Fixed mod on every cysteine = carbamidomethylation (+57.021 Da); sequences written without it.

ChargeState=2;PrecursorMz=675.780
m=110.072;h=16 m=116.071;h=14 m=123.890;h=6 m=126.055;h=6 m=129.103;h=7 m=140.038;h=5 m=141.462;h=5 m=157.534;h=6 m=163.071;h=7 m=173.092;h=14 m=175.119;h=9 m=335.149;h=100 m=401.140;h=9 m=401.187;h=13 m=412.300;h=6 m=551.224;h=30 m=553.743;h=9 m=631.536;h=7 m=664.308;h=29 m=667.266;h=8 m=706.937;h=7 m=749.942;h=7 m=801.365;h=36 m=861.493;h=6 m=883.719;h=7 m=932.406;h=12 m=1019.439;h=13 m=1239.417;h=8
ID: (carb)-SNSSMHITDCR
Assignment confidence: 99%
Modifications: carbamylation on the N-terminus
Source protein: Ribonuclease pancreatic (RNASE1, P07998)
Residues: 103-113
Observed mass: 1349.545 Da
Marked peaks: immonium H 110.072 | y1 175.119 | y2 335.149 | b4-H2O 401.140 | y6++ 401.187 | y4 551.224 | y9++ 553.743 | y5 664.308 | parent-NH3++ 667.266 | y6 801.365 | y7 932.406 | y8 1019.439

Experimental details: The sample derives from Homo sapiens. Recorded for this sample: material: urine; clinical group: healthy; extract: protein fraction (ultrafiltration retentate, digested); fraction: fraction 3-5; method: LC-MS/MS, Q Exactive. Fragmentation mode: HCD.